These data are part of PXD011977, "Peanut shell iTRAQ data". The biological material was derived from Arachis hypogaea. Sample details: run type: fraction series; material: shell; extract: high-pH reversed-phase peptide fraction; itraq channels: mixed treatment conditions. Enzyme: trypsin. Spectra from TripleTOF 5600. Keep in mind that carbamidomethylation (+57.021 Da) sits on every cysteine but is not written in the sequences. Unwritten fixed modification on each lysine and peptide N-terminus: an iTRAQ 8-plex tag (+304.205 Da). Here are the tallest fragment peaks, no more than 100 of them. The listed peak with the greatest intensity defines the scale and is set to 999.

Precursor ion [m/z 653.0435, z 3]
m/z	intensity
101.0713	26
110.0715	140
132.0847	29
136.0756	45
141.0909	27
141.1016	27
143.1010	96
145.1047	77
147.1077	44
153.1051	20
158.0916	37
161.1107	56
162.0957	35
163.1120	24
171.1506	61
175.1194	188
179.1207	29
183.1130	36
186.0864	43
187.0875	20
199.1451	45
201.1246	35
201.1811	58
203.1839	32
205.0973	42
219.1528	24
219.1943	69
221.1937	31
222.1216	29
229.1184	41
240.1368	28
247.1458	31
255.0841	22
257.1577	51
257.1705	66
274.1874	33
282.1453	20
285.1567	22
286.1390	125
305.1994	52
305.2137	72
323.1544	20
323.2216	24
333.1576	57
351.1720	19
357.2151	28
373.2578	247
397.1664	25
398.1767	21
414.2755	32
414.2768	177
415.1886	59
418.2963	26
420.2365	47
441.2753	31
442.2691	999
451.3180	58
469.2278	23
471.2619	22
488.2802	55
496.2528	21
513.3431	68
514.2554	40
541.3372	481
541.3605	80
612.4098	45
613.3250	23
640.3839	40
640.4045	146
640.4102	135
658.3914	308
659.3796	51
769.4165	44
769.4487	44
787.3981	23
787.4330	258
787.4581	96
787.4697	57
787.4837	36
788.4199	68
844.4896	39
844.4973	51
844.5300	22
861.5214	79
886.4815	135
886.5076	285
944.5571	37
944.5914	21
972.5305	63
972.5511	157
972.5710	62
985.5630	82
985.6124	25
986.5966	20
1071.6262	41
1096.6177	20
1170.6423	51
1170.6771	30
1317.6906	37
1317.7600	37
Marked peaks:
101.07  imm. Q
110.07  imm. H
158.09  y1-NH3
171.15  internal VV-CO
175.12  y1
186.09  internal GQ
199.15  internal VV
201.12  internal VE-CO
205.10  internal FG
229.12  internal VE
247.15  internal VF
257.16  y2-NH3
274.19  y2
285.16  internal GQV
286.14  internal VEG
305.21  cleaved tag
333.16  internal FGQ
373.26  y3
414.28  a1
442.27  b1
471.26  y4-NH3
488.28  y4
513.34  a2
541.34  b2
612.41  a3
640.38  y6-H2O
640.41  b3
658.39  y6
769.42  y7-H2O
787.43  y7
787.48  b4
844.50  b5
886.51  y8
944.56  a6
972.55  b6
985.56  y9
1071.63  b7
1096.62  y10-NH3
1170.64  y11
1170.68  b8
1317.69  y12
Best match: HVVFGQVVEGLDVVR
Reliability: very strong
Modified residues: only the fixed ones | Chemical formula: C82[13C]7H145N24[15N]O24 | Mass error: -0.7 ppm | Backbone bonds with an ion: 13 of 14 | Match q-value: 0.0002 | Neutral mass: 1956.109 Da